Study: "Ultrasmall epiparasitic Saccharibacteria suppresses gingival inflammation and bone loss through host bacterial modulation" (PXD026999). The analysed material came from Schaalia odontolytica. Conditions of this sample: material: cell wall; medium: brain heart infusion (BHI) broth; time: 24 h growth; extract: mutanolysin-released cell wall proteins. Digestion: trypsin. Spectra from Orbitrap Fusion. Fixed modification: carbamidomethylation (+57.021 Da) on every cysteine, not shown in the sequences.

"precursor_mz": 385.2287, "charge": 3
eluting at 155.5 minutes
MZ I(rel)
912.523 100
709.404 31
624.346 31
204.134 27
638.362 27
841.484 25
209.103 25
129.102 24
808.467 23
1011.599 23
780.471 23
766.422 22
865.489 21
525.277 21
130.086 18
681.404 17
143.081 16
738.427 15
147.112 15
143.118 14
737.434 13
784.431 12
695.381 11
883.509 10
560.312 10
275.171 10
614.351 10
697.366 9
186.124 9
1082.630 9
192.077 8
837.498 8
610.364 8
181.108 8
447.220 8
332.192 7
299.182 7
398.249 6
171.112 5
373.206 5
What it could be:
  AAVAARPELAGK (confidence 99%)
PTMs: none | Theoretical neutral mass: 1152.6615 Da | Error: +2.4 ppm | Explained intensity: 48% | Bonds covered: 9 of 11 | Neutral mass: 1152.664 Da | Termini: one end was not made by the enzyme
Peak annotations:
129.102,y1-H2O
130.086,y1-NH3
143.081,b2
147.112,y1
186.124,y2-H2O
204.134,y2
275.171,y3
299.182,AAR internal
398.249,VAAR internal
614.351,y6
738.427,a8
766.422,b8
841.484,y8
912.523,y9
1011.599,y10
1082.630,y11